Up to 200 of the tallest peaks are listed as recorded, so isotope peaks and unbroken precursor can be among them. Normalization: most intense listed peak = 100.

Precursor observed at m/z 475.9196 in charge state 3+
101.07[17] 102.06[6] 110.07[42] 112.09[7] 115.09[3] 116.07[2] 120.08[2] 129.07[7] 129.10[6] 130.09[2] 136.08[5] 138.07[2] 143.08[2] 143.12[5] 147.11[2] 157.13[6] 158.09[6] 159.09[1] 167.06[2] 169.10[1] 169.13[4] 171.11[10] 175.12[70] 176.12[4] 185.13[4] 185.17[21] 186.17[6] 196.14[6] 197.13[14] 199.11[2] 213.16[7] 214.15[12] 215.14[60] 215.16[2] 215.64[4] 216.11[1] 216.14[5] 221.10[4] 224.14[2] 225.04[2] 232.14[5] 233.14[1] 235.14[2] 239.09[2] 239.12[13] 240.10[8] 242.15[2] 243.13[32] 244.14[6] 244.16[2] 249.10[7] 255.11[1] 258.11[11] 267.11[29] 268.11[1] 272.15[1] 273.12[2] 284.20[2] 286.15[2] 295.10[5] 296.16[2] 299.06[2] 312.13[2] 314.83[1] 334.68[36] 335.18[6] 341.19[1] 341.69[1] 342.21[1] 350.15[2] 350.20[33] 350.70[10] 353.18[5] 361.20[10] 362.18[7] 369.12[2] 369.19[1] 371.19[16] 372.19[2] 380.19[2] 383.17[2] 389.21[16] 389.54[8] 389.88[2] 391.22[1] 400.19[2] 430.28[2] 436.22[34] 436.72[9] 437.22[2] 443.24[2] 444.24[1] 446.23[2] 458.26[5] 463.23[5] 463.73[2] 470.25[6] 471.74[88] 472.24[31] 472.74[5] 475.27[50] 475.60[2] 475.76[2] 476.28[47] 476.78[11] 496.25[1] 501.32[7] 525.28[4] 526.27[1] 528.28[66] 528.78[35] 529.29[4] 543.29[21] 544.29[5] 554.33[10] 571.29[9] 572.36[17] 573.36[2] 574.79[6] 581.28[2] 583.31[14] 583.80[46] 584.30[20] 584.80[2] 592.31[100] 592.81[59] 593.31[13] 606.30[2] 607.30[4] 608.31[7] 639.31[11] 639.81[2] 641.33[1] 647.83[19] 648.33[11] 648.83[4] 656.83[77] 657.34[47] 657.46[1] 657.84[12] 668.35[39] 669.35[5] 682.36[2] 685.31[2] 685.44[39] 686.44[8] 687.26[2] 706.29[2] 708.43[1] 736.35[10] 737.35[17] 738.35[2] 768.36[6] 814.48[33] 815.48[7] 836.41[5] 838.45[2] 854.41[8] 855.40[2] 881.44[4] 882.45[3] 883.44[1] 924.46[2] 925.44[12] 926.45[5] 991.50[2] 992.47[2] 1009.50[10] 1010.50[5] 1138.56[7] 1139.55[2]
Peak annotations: 175.12 -> y1 +R, 446.23 -> y4 +GVD, 543.29 -> y5 +P, 272.15 -> y5++, 350.20 -> y6++ +R, 436.22 -> y8++ +GD, 471.74 -> y9++ +A, 528.28 -> y10++ +I, 592.31 -> y11++ +Q, 656.83 -> y12++ +E, 243.13 -> b2 +IE, 371.19 -> b3 +Q, 158.09 -> y1-NH3, 273.12 -> y2-NH3, 372.19 -> y3-NH3, 525.28 -> y5-H2O, 682.36 -> y6-NH3, 854.41 -> y8-NH3, 924.46 -> y9-H2O, 925.44 -> y9-NH3, 463.23 -> y9-NH3++, 583.31 -> y11-H2O++, 583.80 -> y11-NH3++, 647.83 -> y12-H2O++, 353.18 -> b3-H2O, 215.14 -> a2, 470.25 -> precursor-NH3+++, 129.07 -> int(AG), 157.13 -> int(IA-CO), 185.13 -> int(IA), 214.15 -> int(QI-CO), 240.10 -> int(EQ-H2O), 242.15 -> int(QI), 258.11 -> int(EQ), 369.19 -> int(DRP), 400.19 -> int(AGDR), 101.07 -> immonium Q, 102.06 -> immonium E, 112.09 -> immonium R-NH3, 176.12 -> y1 iso1, 244.14 -> b2 iso1, 350.70 -> y6++ iso1, 436.72 -> y8++ iso1, 437.22 -> y8++ iso2, 463.73 -> y9-NH3++ iso1, 472.24 -> y9++ iso1, 472.74 -> y9++ iso2, 528.78 -> y10++ iso1, 529.29 -> y10++ iso2, 544.29 -> y5 iso1, 584.30 -> y11-NH3++ iso1, 584.80 -> y11-NH3++ iso2, 592.81 -> y11++ iso1, 593.31 -> y11++ iso2, 657.34 -> y12++ iso1, 657.84 -> y12++ iso2, 855.40 -> y8-NH3 iso1, 926.45 -> y9-NH3 iso1
Peptide call: IEQIAGDRPGVDR, 99%
Elemental formula: C59H100N20O21 | Calculated monoisotopic mass: 1424.7372 Da | Precursor error: -0.2 ppm | Intensity explained: 58% | Bond coverage: 9 of 12 | Organism: Frankia alni | Measured neutral mass: 1424.737 Da | Residues whose order the peaks leave open: G6-D7, G10-D12
Another precursor seems to contribute: LGLPTTHGR, 2+, precursor 476.27. Ions: 171.11 -> b2, 232.14 -> y2, 284.20 -> b3, 571.29 -> y5, 668.35 -> y6, 838.45 -> y8

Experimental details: The analysed material came from Frankia alni ACN14a. Experimental condition: strain: ACN14a. Peptides were produced with trypsin as the protease. These spectra were measured on Q Exactive.